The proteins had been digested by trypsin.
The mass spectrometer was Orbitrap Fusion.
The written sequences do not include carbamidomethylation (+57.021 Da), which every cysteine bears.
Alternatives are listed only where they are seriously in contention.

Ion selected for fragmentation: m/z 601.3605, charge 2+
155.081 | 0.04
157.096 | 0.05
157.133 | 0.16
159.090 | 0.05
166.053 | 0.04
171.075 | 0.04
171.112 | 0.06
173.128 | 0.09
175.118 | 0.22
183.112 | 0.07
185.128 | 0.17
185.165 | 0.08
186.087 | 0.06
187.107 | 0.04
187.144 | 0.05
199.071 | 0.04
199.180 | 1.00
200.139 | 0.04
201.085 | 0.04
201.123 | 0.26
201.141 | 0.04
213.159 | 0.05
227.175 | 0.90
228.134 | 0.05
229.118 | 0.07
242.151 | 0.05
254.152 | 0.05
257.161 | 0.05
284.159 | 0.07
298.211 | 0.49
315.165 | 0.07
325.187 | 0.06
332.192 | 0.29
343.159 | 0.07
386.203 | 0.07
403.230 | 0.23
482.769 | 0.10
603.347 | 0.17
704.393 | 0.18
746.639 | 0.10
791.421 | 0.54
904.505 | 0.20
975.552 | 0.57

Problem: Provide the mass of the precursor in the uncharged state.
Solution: M = (m/z − 1.00728) × 2 = 1200.706 Da.

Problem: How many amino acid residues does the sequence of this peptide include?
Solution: 12 residues long.

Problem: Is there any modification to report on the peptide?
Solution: No modifications to list.

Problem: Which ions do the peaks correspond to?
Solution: 332.192 y3 +NAK; 403.230 y4 +A; 603.347 y6 +SL; 704.393 y7 +T; 791.421 y8 +S; 904.505 y9 +L; 975.552 y10 +A; 227.175 b2 +IL; 298.211 b3 +A; 200.139 y2-H2O; 201.123 y2-NH3; 315.165 y3-NH3; 386.203 y4-NH3; 199.180 a2; 157.133 int. LA-CO; 185.128 int. LA; 186.087 int. AN

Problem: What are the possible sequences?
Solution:
#1 ILALSTSLANAK (almost certain, 99%)

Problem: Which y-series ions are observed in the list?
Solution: y3, y4, y6, y7, y8, y9 and y10.

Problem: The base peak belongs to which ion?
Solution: m/z 199.180 corresponds to a2, i.e. the first 2 residues (IL), charge 1+, minus CO.

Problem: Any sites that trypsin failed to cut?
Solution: No.